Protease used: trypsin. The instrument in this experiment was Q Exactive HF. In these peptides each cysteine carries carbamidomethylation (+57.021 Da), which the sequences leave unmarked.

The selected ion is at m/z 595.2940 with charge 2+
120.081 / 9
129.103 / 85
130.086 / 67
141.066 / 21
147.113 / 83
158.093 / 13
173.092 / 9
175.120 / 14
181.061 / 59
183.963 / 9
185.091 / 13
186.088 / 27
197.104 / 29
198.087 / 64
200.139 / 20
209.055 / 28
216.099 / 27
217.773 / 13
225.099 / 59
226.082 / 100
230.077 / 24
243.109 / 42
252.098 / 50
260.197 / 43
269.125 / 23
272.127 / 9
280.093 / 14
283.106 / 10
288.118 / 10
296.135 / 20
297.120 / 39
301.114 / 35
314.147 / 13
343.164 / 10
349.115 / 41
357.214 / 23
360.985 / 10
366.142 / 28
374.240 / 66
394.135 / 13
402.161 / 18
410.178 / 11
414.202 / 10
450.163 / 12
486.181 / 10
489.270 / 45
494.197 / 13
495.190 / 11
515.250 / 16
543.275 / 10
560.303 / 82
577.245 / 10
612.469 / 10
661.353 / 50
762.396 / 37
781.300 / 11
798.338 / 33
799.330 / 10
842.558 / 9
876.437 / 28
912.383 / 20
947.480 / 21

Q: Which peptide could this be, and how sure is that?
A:
1. QNANTTADNLK, probability 99%

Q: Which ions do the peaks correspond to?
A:
- b2-17, 226.08
- y1-18, 129.10
- y1, 147.11
- y5, 560.30
- y1-17, 130.09
- y3, 374.24
- internal NT-18, 198.09
- b2-18, 225.10
- y6, 661.35
- y4, 489.27
- y2, 260.20
- b2, 243.11
- b3-17, 297.12
- y7, 762.40
- internal ADN, 301.11
- b8-18, 798.34
- y8, 876.44
- internal NT, 216.10
- internal NA, 186.09
- internal DN, 230.08
- y3-17, 357.21
- y9, 947.48
- b9-18, 912.38
- b3-18, 296.14
- internal TADN, 402.16
- internal NA-28, 158.09
- b3, 314.15
- b4-18, 410.18
- internal TAD, 288.12
- b8-17, 799.33
- internal DNL, 343.16
- y5-17, 543.28
- internal ADNL, 414.20
- internal TA, 173.09

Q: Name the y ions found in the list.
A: y1, y2, y3, y4, y5, y6, y7, y8 and y9.

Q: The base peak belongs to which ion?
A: Ion b2-17 is the peak at m/z 226.082: the first 2 residues (QN), charge 1+ after loss of ammonia.